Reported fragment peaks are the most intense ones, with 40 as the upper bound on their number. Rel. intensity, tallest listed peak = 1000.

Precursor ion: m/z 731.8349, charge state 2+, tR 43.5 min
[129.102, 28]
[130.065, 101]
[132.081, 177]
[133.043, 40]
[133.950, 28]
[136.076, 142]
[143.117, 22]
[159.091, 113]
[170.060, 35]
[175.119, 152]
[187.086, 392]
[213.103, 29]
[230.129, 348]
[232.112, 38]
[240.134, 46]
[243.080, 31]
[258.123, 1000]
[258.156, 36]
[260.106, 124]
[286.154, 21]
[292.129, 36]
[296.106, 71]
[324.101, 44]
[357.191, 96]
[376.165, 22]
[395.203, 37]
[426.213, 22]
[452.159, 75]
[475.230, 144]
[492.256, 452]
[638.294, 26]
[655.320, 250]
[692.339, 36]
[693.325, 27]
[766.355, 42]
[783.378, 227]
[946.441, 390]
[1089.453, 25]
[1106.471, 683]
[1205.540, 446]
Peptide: AWVC[+57.0215]YQYPGYR (almost certain, 99%)
PTMs: carbamidomethylation on C4; Explained intensity: 83%; Cleavages seen: 8 of 10; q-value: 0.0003; Protein match: Beta-crystallin A3 (CRYBA1, P05813); Residues: 167-177; Species: Homo sapiens; Order taken from the database: A1-W2, G9-Y10
Ions assigned: imm. C(cam) = 133.04, imm. Y = 136.08, imm. W = 159.09, y1 = 175.12, a2 = 230.13, VC[+57.0215]-28 internal = 232.11, b2 = 258.12, VC[+57.0215] internal = 260.11, WV internal = 286.15, YQ internal = 292.13, C[+57.0215]Y-28 internal = 296.11, C[+57.0215]Y internal = 324.10, b3 = 357.19, y3 = 395.20, C[+57.0215]YQ internal = 452.16, y4-17 = 475.23, y4 = 492.26, y5-17 = 638.29, y5 = 655.32, y6-17 = 766.36, y6 = 783.38, y7 = 946.44, y8-17 = 1089.45, y8 = 1106.47, y9 = 1205.54

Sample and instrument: The sample material stems from Homo sapiens. Sample details: material: lens fiber cells; extract: urea-insoluble fraction; lens region: inner nucleus. Digest: trypsin. How were the spectra acquired? On Q Exactive, using HCD.